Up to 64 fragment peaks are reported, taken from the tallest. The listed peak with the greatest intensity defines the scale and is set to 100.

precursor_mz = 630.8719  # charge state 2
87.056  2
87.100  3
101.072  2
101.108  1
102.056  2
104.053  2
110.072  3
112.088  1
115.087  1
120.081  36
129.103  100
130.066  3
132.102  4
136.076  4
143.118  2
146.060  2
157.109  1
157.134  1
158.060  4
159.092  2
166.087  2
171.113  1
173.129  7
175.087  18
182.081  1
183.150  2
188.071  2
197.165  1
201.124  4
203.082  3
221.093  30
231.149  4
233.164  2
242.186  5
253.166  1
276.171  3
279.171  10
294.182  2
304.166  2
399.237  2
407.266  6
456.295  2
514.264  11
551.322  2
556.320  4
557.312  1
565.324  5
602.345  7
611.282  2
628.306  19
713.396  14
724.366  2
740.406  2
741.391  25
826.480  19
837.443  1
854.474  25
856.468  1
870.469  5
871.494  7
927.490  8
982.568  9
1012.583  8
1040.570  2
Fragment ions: 132.102: y1 +L; 279.171: y2 +F; 407.266: y3 +K; 399.237: b3 +RLE; 514.264: b4 +D; 628.306: b5 +N; 741.391: b6 +I; 854.474: b7 +I; 982.568: b8 +K; 565.324: b9²⁺ +F; 253.166: b2-NH3; 611.282: b5-NH3; 724.366: b6-NH3; 837.443: b7-NH3; 556.320: b9-H2O²⁺; 713.396: a6; 826.480: a7; 87.056: imm N; 101.108: imm K; 102.056: imm E; 112.088: imm R-NH3; 120.081: imm F
Sequence: RLEDNIIKFL
Posterior probability: 0.99
Chemical formula: C58H97N15O16 | Calculated mass: 1259.7238 Da | Precursor mass error: +4.3 ppm | Matched intensity: 43% | Bonds covered: 7 of 9 | Protein: Small ribosomal subunit protein bS6 (rpsF, A0A0K2G8Z5) | Precursor neutral mass: 1259.729 Da | Stretches of unproven order: R1-E3

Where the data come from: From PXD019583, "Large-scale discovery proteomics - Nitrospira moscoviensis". organism=Nitrospira moscoviensis. The proteins underwent chymotrypsin digestion. The measurements were made on Q Exactive.